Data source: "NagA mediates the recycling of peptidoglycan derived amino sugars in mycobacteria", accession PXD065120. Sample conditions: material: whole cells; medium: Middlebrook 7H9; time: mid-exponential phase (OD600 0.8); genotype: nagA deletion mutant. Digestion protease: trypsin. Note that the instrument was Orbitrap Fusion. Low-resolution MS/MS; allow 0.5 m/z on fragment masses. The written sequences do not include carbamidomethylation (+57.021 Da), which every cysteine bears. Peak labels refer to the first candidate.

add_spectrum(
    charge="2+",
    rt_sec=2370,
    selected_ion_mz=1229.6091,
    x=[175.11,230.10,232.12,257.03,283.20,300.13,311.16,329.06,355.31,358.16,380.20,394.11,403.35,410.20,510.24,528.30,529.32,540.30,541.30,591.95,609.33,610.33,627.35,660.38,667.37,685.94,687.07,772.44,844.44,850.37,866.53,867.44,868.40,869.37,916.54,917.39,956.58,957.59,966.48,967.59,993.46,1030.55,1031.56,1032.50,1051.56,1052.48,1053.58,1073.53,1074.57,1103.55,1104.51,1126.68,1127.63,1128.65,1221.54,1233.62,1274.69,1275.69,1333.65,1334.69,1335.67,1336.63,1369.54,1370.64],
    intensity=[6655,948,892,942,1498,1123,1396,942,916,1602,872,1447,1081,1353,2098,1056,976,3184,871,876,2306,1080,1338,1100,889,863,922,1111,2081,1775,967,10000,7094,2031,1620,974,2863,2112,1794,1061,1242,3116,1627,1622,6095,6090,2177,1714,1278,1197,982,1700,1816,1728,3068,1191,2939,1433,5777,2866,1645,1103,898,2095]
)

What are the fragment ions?
175.11: y1 +R; 403.35: y3 +LD; 540.30: y4 +H; 867.44: y7 +PTE; 966.48: y8 +V; 1103.55: y9 +H; 1369.54: y11 +HE; 916.54: y15^2; 528.30: b6; 627.35: b7 +V; 850.37: y7-NH3; 410.20: b5-NH3; 510.24: b6-H2O; 609.33: b7-H2O; 956.58: b10-H2O; 1221.54: parent-NH3^2; 541.30: y4 isotope; 868.40: y7 isotope; 967.59: y8 isotope; 1104.51: y9 isotope

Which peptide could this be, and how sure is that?
VAQGATVVTFDHEHVPTEHLDR, probability 99%

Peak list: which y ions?
y1, y3, y4, y7, y8, y9, y11 and y15.

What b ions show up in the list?
b6 and b7.